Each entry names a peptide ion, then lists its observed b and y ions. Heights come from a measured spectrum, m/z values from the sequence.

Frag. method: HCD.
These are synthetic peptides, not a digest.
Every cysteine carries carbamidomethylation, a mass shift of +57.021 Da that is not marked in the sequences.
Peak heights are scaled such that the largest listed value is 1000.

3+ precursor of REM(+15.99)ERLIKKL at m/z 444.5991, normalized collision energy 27
536.800 1000 "b8^2",
600.848 602 "b9^2",
132.102 271 "y1",
260.197 199 "y2",
472.753 117 "b7^2",
359.669 58 "b5^2",
286.151 39 "b2",
388.292 27 "y3",
562.229 24 "b4",
523.823 22 "y8^2",
385.784 20 "y6^2"

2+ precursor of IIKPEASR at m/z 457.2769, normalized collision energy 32
559.283 1000 "y5",
687.378 337 "y6",
344.193 225 "y6^2",
175.119 84 "y1",
333.188 83 "y3",
800.462 60 "y7",
280.145 60 "y5^2",
227.175 55 "b2",
462.231 46 "y4",
400.735 16 "y7^2"

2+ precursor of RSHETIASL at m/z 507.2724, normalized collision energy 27
398.209 1000 "b7^2",
795.411 902 "b7",
219.134 784 "y2",
362.690 704 "b6^2",
306.148 626 "b5^2",
724.374 595 "b6",
611.290 509 "b5",
441.725 449 "b8^2",
132.102 227 "y1",
882.443 202 "b8",
290.171 142 "y3",
510.242 137 "b4",
381.199 91 "b3",
255.625 43 "b4^2",
403.255 18 "y4",
244.140 17 "b2",
504.303 8 "y5"

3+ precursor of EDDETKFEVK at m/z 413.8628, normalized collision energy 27
522.292 1000 "y4",
498.256 816 "y8^2",
246.181 808 "y2",
376.221 697 "y6^2",
555.769 624 "y9^2",
147.113 552 "y1",
245.077 278 "b2",
325.697 190 "y5^2",
375.224 172 "y3",
650.387 166 "y5",
751.435 145 "y6",
440.742 142 "y7^2",
261.650 87 "y4^2",
360.104 66 "b3",
865.357 58 "b7",
880.477 25 "y7"

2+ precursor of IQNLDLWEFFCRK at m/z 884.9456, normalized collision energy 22
764.374 1000 "y11^2",
242.150 979 "b2",
1072.503 966 "y7",
584.304 947 "b5",
757.381 872 "y5",
1185.587 824 "y8",
886.424 774 "y6",
1527.741 664 "y11",
356.193 638 "b3",
1300.614 630 "y9",
828.404 491 "y12^2",
610.313 453 "y4",
463.245 298 "y3",
1012.510 276 "b8",
469.277 232 "b4",
1159.578 166 "b9",
697.388 155 "b6"

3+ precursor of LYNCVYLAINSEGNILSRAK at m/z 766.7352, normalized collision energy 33
1188.633 1000 "y11",
824.954 874 "y15^2",
277.155 847 "b2",
858.516 679 "y8",
574.367 554 "y5",
1074.590 535 "y10",
686.881 520 "y13^2",
1372.754 513 "y13",
1301.717 471 "y12",
743.423 433 "y14^2",
874.489 419 "y16^2",
461.283 395 "y4",
1011.525 361 "y18^2",
987.558 285 "y9",
651.362 284 "y12^2",
391.198 271 "b3",
954.504 265 "y17^2",
594.820 251 "y11^2",
1485.838 160 "y14",
1648.902 127 "y15",
650.297 116 "b5",
801.494 113 "y7",
551.228 113 "b4",
374.251 100 "y3",
147.113 81 "y1",
537.799 44 "y10^2",
997.481 38 "b8",
813.360 35 "b6",
1093.057 33 "y19^2",
218.150 32 "y2",
494.283 25 "y9^2",
429.761 25 "y8^2"

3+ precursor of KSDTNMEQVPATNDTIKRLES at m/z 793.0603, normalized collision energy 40
846.504 1000 "y7",
677.292 684 "b6",
1344.712 627 "y12",
806.335 572 "b7",
632.373 561 "y5",
934.393 487 "b8",
546.252 461 "b5",
504.278 401 "y4",
961.531 371 "y8",
745.457 368 "y6",
1075.574 357 "y9",
1176.622 352 "y10",
1247.659 250 "y11",
1033.462 191 "b9",
331.161 162 "b3",
672.859 135 "y12^2",
481.269 93 "y8^2",
432.209 92 "b4",
216.134 88 "b2",
588.815 85 "y10^2",
106.050 69 "y1",
403.671 61 "b7^2",
624.333 55 "y11^2",
538.291 53 "y9^2",
517.235 47 "b9^2"

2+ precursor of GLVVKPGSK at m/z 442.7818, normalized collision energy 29
388.219 1000 "y4",
615.382 806 "y6",
714.451 614 "y7",
357.729 506 "y7^2",
171.113 463 "b2",
516.314 454 "y5",
270.181 286 "b3",
147.113 94 "y1",
308.195 46 "y6^2",
234.145 34 "y2",
369.250 29 "b4",
291.166 27 "y3",
258.661 11 "y5^2"